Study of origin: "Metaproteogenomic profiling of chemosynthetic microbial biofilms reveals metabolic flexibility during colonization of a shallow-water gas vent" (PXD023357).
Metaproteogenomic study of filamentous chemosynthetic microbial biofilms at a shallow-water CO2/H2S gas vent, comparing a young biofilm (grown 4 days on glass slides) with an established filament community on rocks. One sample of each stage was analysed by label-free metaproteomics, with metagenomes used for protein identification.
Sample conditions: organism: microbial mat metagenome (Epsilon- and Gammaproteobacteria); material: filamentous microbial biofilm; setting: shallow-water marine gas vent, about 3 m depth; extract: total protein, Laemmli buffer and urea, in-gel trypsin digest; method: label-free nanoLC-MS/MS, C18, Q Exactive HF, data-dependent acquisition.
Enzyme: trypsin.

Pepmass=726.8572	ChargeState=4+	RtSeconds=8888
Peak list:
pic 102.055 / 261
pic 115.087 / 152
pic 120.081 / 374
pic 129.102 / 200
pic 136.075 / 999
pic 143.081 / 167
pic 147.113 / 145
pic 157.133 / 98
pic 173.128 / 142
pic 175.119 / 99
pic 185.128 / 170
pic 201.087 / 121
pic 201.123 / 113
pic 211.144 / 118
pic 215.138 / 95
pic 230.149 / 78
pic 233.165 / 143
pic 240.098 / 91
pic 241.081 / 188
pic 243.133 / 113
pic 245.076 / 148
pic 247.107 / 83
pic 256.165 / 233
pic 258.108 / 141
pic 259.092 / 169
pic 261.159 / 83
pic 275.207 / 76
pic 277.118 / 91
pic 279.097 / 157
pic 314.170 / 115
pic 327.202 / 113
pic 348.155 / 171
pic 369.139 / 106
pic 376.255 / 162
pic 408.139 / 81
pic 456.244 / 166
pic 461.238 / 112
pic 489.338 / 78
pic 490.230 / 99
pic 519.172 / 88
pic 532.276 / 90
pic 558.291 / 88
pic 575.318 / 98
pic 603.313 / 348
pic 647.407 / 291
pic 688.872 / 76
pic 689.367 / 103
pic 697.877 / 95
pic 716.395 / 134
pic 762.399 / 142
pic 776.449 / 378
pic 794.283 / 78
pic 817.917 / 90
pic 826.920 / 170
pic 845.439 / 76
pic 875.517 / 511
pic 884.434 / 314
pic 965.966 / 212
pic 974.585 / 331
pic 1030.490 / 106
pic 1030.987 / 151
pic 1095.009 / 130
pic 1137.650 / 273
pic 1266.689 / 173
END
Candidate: AALAEFIEEYDEEQEYVVEGTITKK (0.99)
Theoretical neutral mass: 2903.3964 Da | Precursor error: +1.1 ppm | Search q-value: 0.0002 | Measured neutral mass: 2903.400 Da | Order not fixed by the main ion series: G20-T21
Peaks accounted for:
- imm. E, 102.055
- a2+, 115.087
- imm. F, 120.081
- y1-H2O+, 129.102
- imm. Y, 136.075
- b2+, 143.081
- y1+, 147.113
- int. AL-CO, 157.133
- int. AL, 185.128
- int. AE, 201.087
- int. TI, 215.138
- int. TK, 230.149
- int. FI-CO, 233.165
- int. EQ-H2O, 240.098
- int. EE-H2O, 241.081
- int. IE, 243.133
- int. DE, 245.076
- b3+, 256.165
- int. EQ, 258.108
- int. EE, 259.092
- int. FI, 261.159
- y2+, 275.207
- int. EF, 277.118
- int. YD, 279.097
- int. LAE, 314.170
- b4+, 327.202
- int. AEF, 348.155
- y3+, 376.255
- int. EYD, 408.139
- b5+, 456.244
- int. LAEF, 461.238
- y4+, 489.338
- a6+, 575.318
- b6+, 603.313
- y6+, 647.407
- y12-H2O++, 688.872
- y12-NH3++, 689.367
- y12++, 697.877
- b7+, 716.395
- y13++, 762.399
- y7+, 776.449
- y14-H2O++, 817.917
- y14++, 826.920
- b8+, 845.439
- y8+, 875.517
- y15++, 884.434
- y16++, 965.966
- y9+, 974.585
- y17++, 1030.490
- y17++ isotope, 1030.987
- y18++, 1095.009
- y10+, 1137.650
- y11+, 1266.689